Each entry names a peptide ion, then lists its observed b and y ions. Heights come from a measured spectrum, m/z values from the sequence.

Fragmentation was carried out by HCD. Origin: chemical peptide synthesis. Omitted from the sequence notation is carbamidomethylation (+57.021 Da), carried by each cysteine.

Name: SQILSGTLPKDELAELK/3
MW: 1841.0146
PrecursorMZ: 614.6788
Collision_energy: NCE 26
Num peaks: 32
147.11 3 y1+
216.10 75 b2+
260.20 8 y2+
329.18 18 b3+
389.24 1 y3+
409.22 1 y7++
442.27 2 b4+
460.28 1 y4+
473.27 1 y8++
521.79 7 y9++
529.30 1 b5+
573.36 1 y5+
578.33 2 y10++
628.86 1 y11++
635.34 1 b12++
657.37 11 y12++
691.88 2 b13++
700.89 49 y13++
702.40 1 y6+
757.43 80 y14++
791.92 1 b15++
800.45 1 b8+
813.97 100 y15++
817.43 2 y7+
878.00 1 y16++
897.50 1 b9+
945.53 1 y8+
1042.58 12 y9+
1155.66 1 y10+
1256.71 1 y11+
1313.73 1 y12+
1400.76 1 y13+

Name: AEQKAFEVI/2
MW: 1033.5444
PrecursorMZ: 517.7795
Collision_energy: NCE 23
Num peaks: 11
132.10 80 y1+
201.09 18 b2+
231.17 26 y2+
402.70 18 b7++
452.23 34 b8++
528.28 6 b5+
675.35 8 b6+
706.41 6 y6+
804.39 90 b7+
834.47 18 y7+
903.46 100 b8+

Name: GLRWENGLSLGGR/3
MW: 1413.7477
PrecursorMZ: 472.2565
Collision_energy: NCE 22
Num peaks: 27
171.11 1 b2+
175.12 1 y1+
201.63 3 y4++
232.14 2 y2+
245.14 8 y5++
289.16 36 y3+
301.68 2 y6++
321.67 1 b5++
327.21 1 b3+
330.20 1 y7++
378.69 2 b6++
402.25 23 y4+
407.20 7 b7++
463.75 12 b8++
489.28 100 y5+
507.26 6 b9++
513.29 1 b4+
563.80 1 b10++
602.36 5 y6+
622.83 3 y11++
642.34 6 b5+
659.38 5 y7+
756.38 5 b6+
773.43 1 y8+
813.40 27 b7+
926.48 8 b8+
1013.52 3 b9+

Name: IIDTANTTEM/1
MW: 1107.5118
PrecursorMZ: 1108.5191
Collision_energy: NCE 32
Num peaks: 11
150.06 6 y1+
227.18 86 b2+
279.10 16 y2+
342.20 100 b3+
380.15 30 y3+
443.25 88 b4+
481.20 19 y4+
514.29 65 b5+
595.24 9 y5+
628.33 39 b6+
729.38 40 b7+

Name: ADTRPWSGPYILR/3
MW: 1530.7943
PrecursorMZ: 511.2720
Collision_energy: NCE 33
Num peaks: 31
175.12 15 y1+
187.07 14 b2+
201.15 1 y3++
222.61 1 b4++
271.14 1 b5++
282.68 1 y4++
288.20 14 y2+
331.21 54 y5++
359.72 5 y6++
364.18 1 b6++
401.29 36 y3+
403.23 1 y7++
407.70 4 b7++
436.21 6 b8++
444.22 9 b4+
484.73 2 b9++
496.27 1 y8++
544.80 3 y9++
564.35 56 y4+
622.85 9 y10++
661.40 52 y5+
673.37 100 y11++
718.42 29 y6+
727.35 8 b6+
730.89 45 y12++
805.46 18 y7+
814.38 8 b7+
871.41 26 b8+
991.54 2 y8+
1088.59 8 y9+
1131.52 2 b10+

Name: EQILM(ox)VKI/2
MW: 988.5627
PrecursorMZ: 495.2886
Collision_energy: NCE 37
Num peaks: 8
132.10 11 y1+
258.11 37 b2+
260.20 100 y2+
359.27 36 y3+
371.19 4 b3+
506.30 62 y4+
619.38 58 y5+
732.47 21 y6+

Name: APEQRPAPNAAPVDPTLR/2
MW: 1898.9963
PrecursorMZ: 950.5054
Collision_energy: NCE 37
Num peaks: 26
169.10 3 b2+
175.12 13 y1+
288.20 2 y2+
298.14 1 b3+
426.20 1 b4+
481.25 1 b9++
486.30 100 y4+
516.76 1 b10++
582.30 6 b5+
601.33 1 y5+
707.86 1 b14++
750.39 1 b7+
797.45 3 y7+
801.94 5 y15++
866.46 1 y16++
868.49 1 y8+
939.53 1 y9+
961.48 1 b9+
1032.52 2 b10+
1053.57 1 y10+
1103.56 4 b11+
1150.62 3 y11+
1221.66 1 y12+
1299.68 1 b13+
1318.71 9 y13+
1414.71 45 b14+

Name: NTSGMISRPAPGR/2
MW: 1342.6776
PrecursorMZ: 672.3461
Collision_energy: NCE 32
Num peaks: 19
175.12 44 y1+
216.10 51 b2+
232.14 5 y2+
329.19 27 y3+
360.15 15 b4+
370.71 9 y7++
400.23 8 y4+
491.19 13 b5+
492.77 8 y9++
497.28 100 y5+
521.28 9 y10++
564.80 22 y11++
604.28 8 b6+
615.32 21 y12++
740.42 6 y7+
847.41 40 b8+
1015.50 19 b10+
1112.55 14 b11+
1169.57 28 b12+

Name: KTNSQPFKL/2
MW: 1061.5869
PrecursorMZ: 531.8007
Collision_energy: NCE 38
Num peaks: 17
132.10 11 y1+
230.15 8 b2+
260.20 100 y2+
280.15 6 b5++
328.67 3 b6++
344.19 8 b3+
407.27 12 y3+
431.22 10 b4+
466.25 2 b8++
504.32 75 y4+
559.28 85 b5+
656.34 11 b6+
719.41 9 y6+
803.40 35 b7+
833.45 14 y7+
931.50 4 b8+
934.50 27 y8+

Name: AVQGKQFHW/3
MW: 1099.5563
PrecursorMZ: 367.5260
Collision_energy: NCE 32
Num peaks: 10
171.11 26 b2+
205.10 49 y1+
342.16 100 y2+
373.19 5 y5++
401.70 9 y6++
465.73 5 y7++
489.22 27 y3+
617.28 17 y4+
745.38 8 y5+
802.40 27 y6+